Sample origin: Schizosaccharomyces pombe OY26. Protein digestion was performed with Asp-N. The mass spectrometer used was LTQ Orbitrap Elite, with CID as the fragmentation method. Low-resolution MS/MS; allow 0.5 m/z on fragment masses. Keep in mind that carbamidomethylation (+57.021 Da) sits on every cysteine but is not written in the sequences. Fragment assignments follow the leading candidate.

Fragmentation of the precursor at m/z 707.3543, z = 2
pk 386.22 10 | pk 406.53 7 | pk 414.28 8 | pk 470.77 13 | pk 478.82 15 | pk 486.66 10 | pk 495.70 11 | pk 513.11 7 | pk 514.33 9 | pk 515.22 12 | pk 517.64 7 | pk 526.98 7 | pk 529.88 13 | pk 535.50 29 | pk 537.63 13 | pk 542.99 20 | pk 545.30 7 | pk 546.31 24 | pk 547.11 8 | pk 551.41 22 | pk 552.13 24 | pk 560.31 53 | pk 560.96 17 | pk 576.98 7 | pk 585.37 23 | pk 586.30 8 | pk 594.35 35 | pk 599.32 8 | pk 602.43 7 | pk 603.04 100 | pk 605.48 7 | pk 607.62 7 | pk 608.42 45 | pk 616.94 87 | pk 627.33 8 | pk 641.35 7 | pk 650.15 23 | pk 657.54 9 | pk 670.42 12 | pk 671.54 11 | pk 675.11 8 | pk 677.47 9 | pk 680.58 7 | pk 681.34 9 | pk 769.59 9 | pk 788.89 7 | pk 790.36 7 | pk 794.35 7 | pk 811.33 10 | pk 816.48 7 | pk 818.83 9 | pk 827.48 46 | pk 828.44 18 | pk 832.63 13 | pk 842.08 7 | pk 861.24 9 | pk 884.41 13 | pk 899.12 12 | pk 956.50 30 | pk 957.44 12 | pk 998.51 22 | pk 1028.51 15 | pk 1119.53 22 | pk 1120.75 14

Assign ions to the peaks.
[(650.15, "y10++"), (514.33, "b4"), (585.37, "b5 +A"), (827.48, "b7 +LE"), (414.28, "b7++"), (956.50, "b8 +E"), (1119.53, "b9 +Y"), (560.31, "b9++"), (616.94, "b10++ +I"), (680.58, "b6-H2O"), (681.34, "b6-NH3"), (586.30, "b5 13C"), (828.44, "b7 13C"), (957.44, "b8 13C")]

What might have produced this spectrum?
DRKNALEEYIY (confidence 0.99)

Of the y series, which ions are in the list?
y10.